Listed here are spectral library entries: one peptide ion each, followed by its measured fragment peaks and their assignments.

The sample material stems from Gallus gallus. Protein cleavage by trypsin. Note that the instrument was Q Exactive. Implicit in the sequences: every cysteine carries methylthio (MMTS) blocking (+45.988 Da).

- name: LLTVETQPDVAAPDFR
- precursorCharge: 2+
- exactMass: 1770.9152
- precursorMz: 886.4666
1545.747 / 4 (y14)
1444.695 / 6 (y13)
1345.638 / 23 (y12)
1327.610 / 5
1291.663 / 7
1237.539 / 5
1216.598 / 29 (y11)
1115.548 / 12 (y10)
1098.528 / 7 (y10-NH3)
987.490 / 100 (y9)
982.466 / 4
942.481 / 6
798.412 / 7
775.410 / 19 (y7)
676.343 / 11 (y6)
620.354 / 9
605.306 / 8 (y5)
534.268 / 14 (y4)
517.241 / 5 (y4-NH3)
443.246 / 4
409.268 / 11
330.164 / 7 (internal-TVE)
328.216 / 18
322.187 / 44 (y2)
312.149 / 4
310.212 / 19 (b3-H2O)
284.183 / 4
227.175 / 19 (b2)
215.129 / 6
213.100 / 5
201.120 / 13
199.176 / 14
197.129 / 5
185.120 / 4
175.119 / 10 (y1)
173.123 / 11
159.092 / 7
136.076 / 6
120.081 / 4 (imm(F))
110.072 / 5
P(correct): 99%

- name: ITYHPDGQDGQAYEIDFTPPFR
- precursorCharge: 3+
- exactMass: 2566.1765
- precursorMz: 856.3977
1575.661 / 13 (b14)
1445.625 / 13
1355.645 / 12 (y11)
1336.704 / 11
1283.585 / 57 (b12)
1212.530 / 30 (b11)
1155.552 / 33
1121.563 / 47 (y9)
1084.462 / 13 (b10)
1082.623 / 10
1041.490 / 19
1027.439 / 14 (b9)
992.520 / 56 (y8)
912.419 / 14 (b8)
879.436 / 85 (y7)
764.409 / 58 (y6)
642.286 / 31 (b12(2+))
617.342 / 33 (y5)
606.769 / 28 (b11(2+))
585.745 / 10
551.252 / 26
542.242 / 12
516.294 / 100 (y4)
513.213 / 10 (internal-YHPD)
499.267 / 27 (y4-NH3)
487.261 / 12
419.241 / 10 (y3)
293.113 / 21 (internal-YE)
265.118 / 10 (internal-TY)
263.105 / 14 (internal-DF)
235.110 / 22 (internal-AY)
229.118 / 13 (internal-ID)
215.135 / 15 (b2)
207.113 / 15 (internal-AY-CO)
175.120 / 18 (y1)
159.092 / 18
136.076 / 74 (imm(Y))
120.081 / 18 (imm(F))
110.072 / 18 (imm(H))
101.071 / 14 (imm(Q))
P(correct): 99%

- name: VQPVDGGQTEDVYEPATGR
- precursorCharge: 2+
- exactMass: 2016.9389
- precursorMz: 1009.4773
1790.819 / 46 (y17)
1693.757 / 8 (y16)
1594.697 / 45 (y15)
1515.753 / 8
1479.671 / 35 (y14)
1422.646 / 11 (y13)
1365.623 / 10 (y12)
1348.593 / 4 (y12-NH3)
1290.541 / 7
1237.570 / 34 (y11)
1136.523 / 20 (y10)
1007.489 / 26
998.443 / 6
950.937 / 10 (y18-H2O(2+))
899.374 / 12
895.913 / 100 (y17(2+))
892.452 / 26 (y8)
886.906 / 22 (y17-H2O(2+))
793.384 / 33 (y7)
784.335 / 6
766.333 / 4
655.306 / 4
637.292 / 4
630.321 / 21 (y6)
554.259 / 12 (internal-PVDGGQ)
501.279 / 91 (y5)
443.225 / 6
369.177 / 5 (internal-PVDG)
358.135 / 4 (internal-DGGQ)
333.189 / 7 (y3)
325.187 / 6 (b3)
312.155 / 26 (internal-PVD)
232.140 / 7 (y2)
228.134 / 35 (b2)
211.108 / 14 (b2-NH3)
197.128 / 13 (internal-PV)
194.081 / 4
175.119 / 6 (y1)
169.134 / 29 (internal-PV-CO)
117.103 / 18
P(correct): 99%